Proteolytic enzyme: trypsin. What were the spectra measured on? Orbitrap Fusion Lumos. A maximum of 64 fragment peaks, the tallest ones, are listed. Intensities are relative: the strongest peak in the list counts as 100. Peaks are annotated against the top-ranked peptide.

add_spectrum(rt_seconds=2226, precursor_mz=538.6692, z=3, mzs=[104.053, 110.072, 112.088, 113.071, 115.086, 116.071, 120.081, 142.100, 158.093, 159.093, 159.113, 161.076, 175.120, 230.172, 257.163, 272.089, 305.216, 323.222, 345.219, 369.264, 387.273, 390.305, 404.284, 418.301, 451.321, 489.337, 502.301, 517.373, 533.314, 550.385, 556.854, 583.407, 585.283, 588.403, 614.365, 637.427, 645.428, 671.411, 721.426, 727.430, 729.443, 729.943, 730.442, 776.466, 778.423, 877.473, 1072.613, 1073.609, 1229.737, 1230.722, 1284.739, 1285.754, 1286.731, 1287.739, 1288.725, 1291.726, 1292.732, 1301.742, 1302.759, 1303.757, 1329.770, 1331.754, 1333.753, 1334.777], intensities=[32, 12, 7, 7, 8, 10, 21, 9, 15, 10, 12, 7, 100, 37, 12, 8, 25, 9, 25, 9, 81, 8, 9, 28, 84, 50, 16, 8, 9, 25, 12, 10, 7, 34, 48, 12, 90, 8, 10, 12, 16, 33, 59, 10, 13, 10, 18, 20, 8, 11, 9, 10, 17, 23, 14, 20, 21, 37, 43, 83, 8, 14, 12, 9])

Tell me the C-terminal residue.
It is arginine (R).

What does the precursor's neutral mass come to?
Evaluating 3 × (m/z − 1.00728) gives 1612.986 Da.

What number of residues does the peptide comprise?
8 residues in total.

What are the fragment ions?
imm. R-NH3 at 112.088, imm. F at 120.081, y1-NH3 at 158.093, y1 at 175.120, y2-NH3 at 257.163, tag ion at 305.216, b1++ at 369.264, y3 at 387.273, y4 at 502.301, b4++ at 556.854, b5++ at 614.365, y7 at 877.473

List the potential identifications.
[TMTpro]-K[TMTpro]VFEDIVR
Confidence in the match: confident

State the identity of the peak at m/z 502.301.
You are looking at y4 at m/z 502.301, which corresponds to the last 4 residues (DIVR), charge 1+.

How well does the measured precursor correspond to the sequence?
The mass error is +3.7 ppm, as the calculated m/z is 538.6672.

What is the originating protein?
Inositol polyphosphate 5-phosphatase OCRL (Ocrl, Q6NVF0), residues 544 to 551.

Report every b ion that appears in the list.
b1, b4 and b5.